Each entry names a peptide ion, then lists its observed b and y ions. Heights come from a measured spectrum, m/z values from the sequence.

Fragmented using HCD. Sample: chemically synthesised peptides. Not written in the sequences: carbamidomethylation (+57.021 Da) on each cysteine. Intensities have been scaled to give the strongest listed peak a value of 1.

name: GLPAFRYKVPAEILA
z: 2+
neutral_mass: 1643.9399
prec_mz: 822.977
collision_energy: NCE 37
Mz: [171.113,203.139,268.166,316.223,339.203,467.269,486.271,502.295,516.303,516.803,565.329,600.848,613.356,642.372,665.369,721.911,805.436,933.531,1032.599,1200.689,1306.752,1329.731,1377.789,1442.815,1474.842]
RelativeIntensity: [0.32,0.48,0.26,0.03,0.11,0.04,0.05,0.05,0.12,0.17,0.06,0.05,0.11,0.32,0.15,0.08,0.11,0.94,1.00,0.12,0.04,0.52,0.05,0.06,0.12]
assignment: ["b(2)","y(2)","b(3)","y(3)","b(4)","b(8)++","b(5)","y(9)++","y(5)","b(9)++","b(10)++","b(11)++","y(6)","b(6)","b(12)++","b(13)++","b(7)","b(8)","b(9)","b(11)","y(11)","b(12)","y(12)","b(13)","y(13)"]

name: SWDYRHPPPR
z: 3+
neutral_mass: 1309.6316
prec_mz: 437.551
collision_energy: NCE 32
Mz: [175.119,185.116,233.642,272.172,274.119,302.172,369.224,380.222,389.146,423.188,461.754,466.277,519.267,603.336,612.307,708.310,845.369]
RelativeIntensity: [0.17,0.06,0.56,0.14,0.15,0.03,0.53,0.03,0.05,0.06,0.94,0.72,1.00,0.14,0.25,0.24,0.16]
assignment: ["y(1)","y(3)++","y(4)++","y(2)","b(2)","y(5)++","y(3)","y(6)++","b(3)","b(6)++","y(7)++","y(4)","y(8)++","y(5)","y(9)++","b(5)","b(6)"]

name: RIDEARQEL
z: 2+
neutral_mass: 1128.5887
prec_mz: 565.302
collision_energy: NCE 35
Mz: [132.102,261.145,270.192,371.204,385.219,389.203,435.233,499.754,514.262,545.304,585.299,616.341,741.400,745.384,860.411,973.495]
RelativeIntensity: [0.18,0.04,0.10,0.64,1.00,0.04,0.15,0.53,0.60,0.05,0.37,0.65,0.12,0.91,0.58,0.39]
assignment: ["y(1)","y(2)","b(2)","b(6)++","b(3)","y(3)","b(7)++","b(8)++","b(4)","y(4)","b(5)","y(5)","b(6)","y(6)","y(7)","y(8)"]

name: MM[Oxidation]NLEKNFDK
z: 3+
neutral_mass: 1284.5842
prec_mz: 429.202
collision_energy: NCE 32
Mz: [147.113,262.140,279.083,326.177,393.126,409.208,447.240,504.261,506.210,523.251,577.779,651.346,780.389,893.473]
RelativeIntensity: [1.00,0.26,0.22,0.11,0.23,0.22,0.15,0.13,0.17,0.47,0.20,0.26,0.22,0.12]
assignment: ["y(1)","y(2)","b(2)","y(5)++","b(3)","y(3)","y(7)++","y(8)++","b(4)","y(4)","y(9)++","y(5)","y(6)","y(7)"]

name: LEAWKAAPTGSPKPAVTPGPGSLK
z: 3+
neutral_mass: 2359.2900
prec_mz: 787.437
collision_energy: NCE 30
Mz: [147.113,243.134,260.197,314.171,347.229,500.250,501.303,512.295,558.325,624.869,628.345,655.377,699.382,756.425,770.420,795.946,831.465,853.467,855.493,866.983,867.472,926.531,931.031,1023.583,1024.070,1059.589,1112.573,1248.731]
RelativeIntensity: [0.11,0.41,0.06,0.45,0.04,0.18,0.11,0.22,0.05,0.13,0.05,0.62,0.18,0.20,0.30,0.58,0.31,0.07,0.10,0.73,0.68,0.11,0.56,1.00,0.12,0.15,0.23,0.08]
assignment: ["y(1)","b(2)","y(2)","b(3)","y(3)","b(4)","y(5)","y(11)++","y(6)","y(13)++","b(5)","y(7)","b(6)","y(8)","b(7)","y(17)++","y(18)++","b(17)++","y(9)","y(19)++","b(8)","y(10)","y(20)++","y(11)","y(21)++","y(22)++","b(11)","y(13)"]

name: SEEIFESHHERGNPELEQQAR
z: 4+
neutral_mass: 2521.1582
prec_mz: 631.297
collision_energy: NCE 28
Mz: [175.119,217.082,246.156,251.640,316.162,346.124,372.704,374.215,459.209,485.751,502.273,521.926,567.612,593.596,596.623,606.277,631.316,639.637,649.334,674.305,688.660,713.855,716.991,726.354,744.400,759.677,769.368,776.842,782.385,812.383,850.914,873.442,889.890,894.430,946.432,958.952,970.495,1010.953,1032.486]
RelativeIntensity: [0.02,0.48,0.02,0.01,0.01,0.19,0.02,0.05,0.03,0.03,0.11,0.01,0.01,0.06,0.06,0.01,0.36,0.06,0.01,0.02,0.47,0.03,0.01,0.38,0.10,0.01,1.00,0.02,0.09,0.06,0.02,0.01,0.08,0.03,0.02,0.03,0.02,0.01,0.02]
assignment: ["y(1)","b(2)","y(2)","y(4)++","y(5)++","b(3)","y(6)++","y(3)","b(4)","y(8)++","y(4)","y(13)+++","y(14)+++","b(15)+++","y(15)+++","b(5)","y(5)","y(16)+++","y(11)++","b(17)+++","y(17)+++","y(12)++","b(18)+++","y(18)+++","y(6)","b(19)+++","y(19)+++","b(13)++","y(13)++","y(20)+++","y(14)++","y(7)","b(15)++","y(15)++","b(16)++","y(16)++","y(8)","b(17)++","y(17)++"]

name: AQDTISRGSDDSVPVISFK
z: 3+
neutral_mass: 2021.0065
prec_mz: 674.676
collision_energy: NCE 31
Mz: [147.113,200.103,294.181,315.130,345.713,381.213,416.178,494.297,529.262,593.366,616.294,690.419,703.867,747.383,789.487,803.925,854.449,876.519,911.963,916.448,1031.475,1146.502,1233.534,1332.603]
RelativeIntensity: [0.25,0.51,0.16,0.12,0.30,0.35,0.05,0.24,0.02,0.05,0.04,0.88,0.03,0.23,0.02,0.17,0.26,0.09,1.00,0.02,0.02,0.05,0.10,0.04]
assignment: ["y(1)","b(2)","y(2)","b(3)","y(6)++","y(3)","b(4)","y(4)","b(5)","y(5)","b(6)","y(6)","y(13)++","y(14)++","y(7)","y(15)++","y(16)++","y(8)","y(17)++","b(9)","b(10)","b(11)","b(12)","b(13)"]

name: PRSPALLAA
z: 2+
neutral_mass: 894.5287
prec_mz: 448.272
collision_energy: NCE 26
Mz: [161.092,254.161,255.145,274.176,311.687,341.193,368.229,387.260,403.748,509.283,622.367,735.451,806.488]
RelativeIntensity: [0.38,0.01,0.01,0.04,0.15,0.01,0.30,0.01,0.08,0.13,1.00,0.72,0.05]
assignment: ["y(2)","b(2)","b(5)++","y(3)","b(6)++","b(3)","b(7)++","y(4)","b(8)++","b(5)","b(6)","b(7)","b(8)"]

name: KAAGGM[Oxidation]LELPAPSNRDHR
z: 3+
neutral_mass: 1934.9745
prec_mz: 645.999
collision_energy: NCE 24
Mz: [110.071,175.119,200.139,312.178,525.265,581.807,645.339,646.329,774.381,804.899,812.909,833.410,868.928,881.434,881.439,904.447]
RelativeIntensity: [0.01,0.01,0.01,0.06,0.01,0.01,0.11,1.00,0.01,0.01,0.06,0.01,0.01,0.01,0.01,0.02]
assignment: ["H immonium","y(1)","b(2)","y(2)","y(9)++","y(10)++","b(7)","y(11)++","b(8)","y(14)++","b(16)++","y(15)++","y(16)++","y(7)","b(17)++","y(17)++"]